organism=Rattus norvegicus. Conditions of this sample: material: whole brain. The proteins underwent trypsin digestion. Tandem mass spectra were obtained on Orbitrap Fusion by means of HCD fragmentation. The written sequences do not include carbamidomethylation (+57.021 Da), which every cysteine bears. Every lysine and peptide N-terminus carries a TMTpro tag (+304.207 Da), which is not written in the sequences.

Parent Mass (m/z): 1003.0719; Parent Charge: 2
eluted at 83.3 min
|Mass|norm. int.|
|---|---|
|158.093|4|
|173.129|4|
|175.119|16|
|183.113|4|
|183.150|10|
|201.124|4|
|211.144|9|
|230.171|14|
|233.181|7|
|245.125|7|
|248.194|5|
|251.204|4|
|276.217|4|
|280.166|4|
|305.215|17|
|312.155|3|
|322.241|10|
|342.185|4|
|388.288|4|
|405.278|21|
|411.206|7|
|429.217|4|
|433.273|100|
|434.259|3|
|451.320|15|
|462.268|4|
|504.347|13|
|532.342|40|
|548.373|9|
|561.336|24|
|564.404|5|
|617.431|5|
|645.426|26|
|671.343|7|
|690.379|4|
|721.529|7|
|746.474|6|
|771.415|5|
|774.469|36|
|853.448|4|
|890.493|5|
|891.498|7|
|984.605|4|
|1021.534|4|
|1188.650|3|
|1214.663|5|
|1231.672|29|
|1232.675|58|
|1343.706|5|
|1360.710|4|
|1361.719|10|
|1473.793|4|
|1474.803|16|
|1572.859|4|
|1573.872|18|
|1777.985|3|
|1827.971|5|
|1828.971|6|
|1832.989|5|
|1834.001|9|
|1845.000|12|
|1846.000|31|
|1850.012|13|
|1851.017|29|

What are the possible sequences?
QVLEPLMSLEVTVSR, probability 0.99

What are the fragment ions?
158.093 (y1-NH3); 173.129 (SL-CO internal); 175.119 (y1); 183.113 (SL-H2O internal); 183.150 (PL-CO internal); 201.124 (SL internal); 211.144 (PL internal); 245.125 (y2-NH3); 305.215 (intact tag); 342.185 (PLM internal); 405.278 (a1); 429.217 (PLMS internal); 433.273 (b1); 462.268 (y4); 504.347 (a2); 532.342 (b2); 561.336 (y5); 617.431 (a3); 645.426 (b3); 671.343 (PLMSLE internal); 690.379 (y6); 746.474 (a4); 774.469 (b4); 890.493 (y8); 984.605 (b6); 1021.534 (y9); 1231.672 (y11); 1360.710 (y12); 1473.793 (y13); 1572.859 (y14)